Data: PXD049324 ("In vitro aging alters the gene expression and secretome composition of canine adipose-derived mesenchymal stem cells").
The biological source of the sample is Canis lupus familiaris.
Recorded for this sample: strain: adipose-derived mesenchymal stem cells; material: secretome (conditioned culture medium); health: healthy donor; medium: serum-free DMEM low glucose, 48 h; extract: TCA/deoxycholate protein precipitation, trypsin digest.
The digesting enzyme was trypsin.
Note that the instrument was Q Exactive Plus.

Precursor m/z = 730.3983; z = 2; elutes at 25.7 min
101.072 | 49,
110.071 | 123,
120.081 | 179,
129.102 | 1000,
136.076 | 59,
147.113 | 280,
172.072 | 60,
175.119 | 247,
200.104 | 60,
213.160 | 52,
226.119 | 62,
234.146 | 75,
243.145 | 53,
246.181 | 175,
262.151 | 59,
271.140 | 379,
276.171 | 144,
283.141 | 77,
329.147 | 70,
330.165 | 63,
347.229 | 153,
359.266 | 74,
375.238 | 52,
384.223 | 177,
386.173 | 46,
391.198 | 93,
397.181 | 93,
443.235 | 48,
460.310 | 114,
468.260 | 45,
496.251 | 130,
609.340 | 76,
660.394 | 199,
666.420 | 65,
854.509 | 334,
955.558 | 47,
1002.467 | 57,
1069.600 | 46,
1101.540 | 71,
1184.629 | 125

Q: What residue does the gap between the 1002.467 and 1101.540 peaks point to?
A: Between the peaks lies a gap of 99.073, matching valine (V), for which the residue mass is 99.068.

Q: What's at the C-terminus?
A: K, lysine.

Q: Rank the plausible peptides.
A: FKDNTPNANVIVK
Assignment confidence: very high

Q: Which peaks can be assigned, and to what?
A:
- 120.08: imm. F
- 129.10: y1-H2O
- 147.11: y1
- 246.18: y2
- 276.17: b2
- 283.14: PNA internal
- 359.27: y3
- 391.20: b3
- 397.18: PNAN internal
- 496.25: PNANV internal
- 609.34: PNANVI internal
- 854.51: y8
- 955.56: y9
- 1002.47: b9
- 1069.60: y10
- 1101.54: b10
- 1184.63: y11

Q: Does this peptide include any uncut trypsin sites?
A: Missed after K2; count 1.

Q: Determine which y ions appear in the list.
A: y1, y2, y3, y8, y9, y10 and y11.